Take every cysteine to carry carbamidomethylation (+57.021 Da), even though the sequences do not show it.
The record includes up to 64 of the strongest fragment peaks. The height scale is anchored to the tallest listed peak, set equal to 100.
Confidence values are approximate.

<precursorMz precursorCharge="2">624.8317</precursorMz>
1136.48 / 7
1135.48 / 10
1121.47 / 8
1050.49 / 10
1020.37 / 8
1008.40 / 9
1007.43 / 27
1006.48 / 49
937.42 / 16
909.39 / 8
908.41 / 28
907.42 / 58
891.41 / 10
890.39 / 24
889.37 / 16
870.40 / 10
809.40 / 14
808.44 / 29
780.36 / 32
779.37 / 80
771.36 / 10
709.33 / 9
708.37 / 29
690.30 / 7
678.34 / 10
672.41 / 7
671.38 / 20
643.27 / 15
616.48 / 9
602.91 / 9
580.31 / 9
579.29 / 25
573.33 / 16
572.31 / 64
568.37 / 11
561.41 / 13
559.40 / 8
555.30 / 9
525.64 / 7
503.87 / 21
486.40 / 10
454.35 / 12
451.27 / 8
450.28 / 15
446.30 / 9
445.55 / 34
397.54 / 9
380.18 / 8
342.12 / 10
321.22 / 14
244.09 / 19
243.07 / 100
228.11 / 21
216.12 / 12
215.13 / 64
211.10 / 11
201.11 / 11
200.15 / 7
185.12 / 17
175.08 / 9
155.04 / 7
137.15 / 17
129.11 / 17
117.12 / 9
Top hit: LEVQAEEER[Label:13C(6)15N(4)]K[Label:13C(6)15N(2)]
Match confidence: 0.99
PTMs: a heavy SILAC label on R9 and a heavy SILAC label on K10
Calculated mass: 1247.6476 Da
Error: +1.0 ppm
Cleavages seen: 9 of 9
Organism: Homo sapiens
Measured neutral mass: 1247.649 Da
Order not shown by the fragments: none
Matched peaks:
243.07 → b2+
779.37 → y6+
215.13 → a2+
907.42 → y7+
1006.48 → y8+
780.36 → y6+ 13C
708.37 → y5+
908.41 → y7+ 13C
1007.43 → y8+ 13C
579.29 → y4+
890.39 → y7-NH3+
503.87 → y8++
137.15 → y1-H2O+
450.28 → y3+
321.22 → y2+
454.35 → y7++
568.37 → y9++
342.12 → b3+
1135.48 → y9+
771.36 → a7+
891.41 → y7-NH3+ 13C
580.31 → y4+ 13C
709.33 → y5+ 13C
559.40 → y9-H2O++
155.04 → y1+
1136.48 → y9+ 13C
690.30 → y5-H2O+

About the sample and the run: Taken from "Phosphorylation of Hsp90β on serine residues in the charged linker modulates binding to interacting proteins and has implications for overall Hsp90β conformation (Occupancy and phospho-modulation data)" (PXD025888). Taxon: Homo sapiens. MS used: Orbitrap Fusion. Expect fragment mass errors of up to 0.5 m/z.